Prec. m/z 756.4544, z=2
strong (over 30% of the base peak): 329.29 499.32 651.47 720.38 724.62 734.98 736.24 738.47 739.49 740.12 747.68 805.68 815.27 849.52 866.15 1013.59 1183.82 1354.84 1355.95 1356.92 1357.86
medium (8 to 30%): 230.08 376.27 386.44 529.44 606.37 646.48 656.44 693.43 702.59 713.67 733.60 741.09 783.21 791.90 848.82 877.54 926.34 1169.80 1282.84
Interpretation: [+229.1629]-VGIFQSFQK[+229.1629]
Chance of being right: 0.99
Mods: a TMT 6/10/11-plex tag on the N-terminus and a TMT 6/10/11-plex tag on K9
Elemental formula: C66[13C]8H116N14[15N]2O17
Calculated monoisotopic mass: 1510.8913 Da
Precursor mass error: +1.9 ppm
Explained intensity: 33%
Backbone bonds with an ion: 7 of 8
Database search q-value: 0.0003
From protein: Probable ATP-dependent RNA helicase DDX28 (DDX28, Q9NUL7)
Location: 437-445
Observed mass: 1510.894 Da
Order not shown by the fragments: F7-Q8
What each peak is: b1 (329.29); y1 (376.27); b2 (386.44); b3 (499.32); b4 (646.48); y3 (651.47); y4 (738.47); y4 M+1 (739.49); precursor-H2O++ (747.68); y6 (1013.59); y8 (1183.82)

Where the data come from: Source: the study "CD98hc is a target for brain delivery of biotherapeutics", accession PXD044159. Sample species: Homo sapiens. Cleavage enzyme: trypsin. Measured on Orbitrap Fusion (CID). MS2 resolution: low (0.5 m/z tolerance).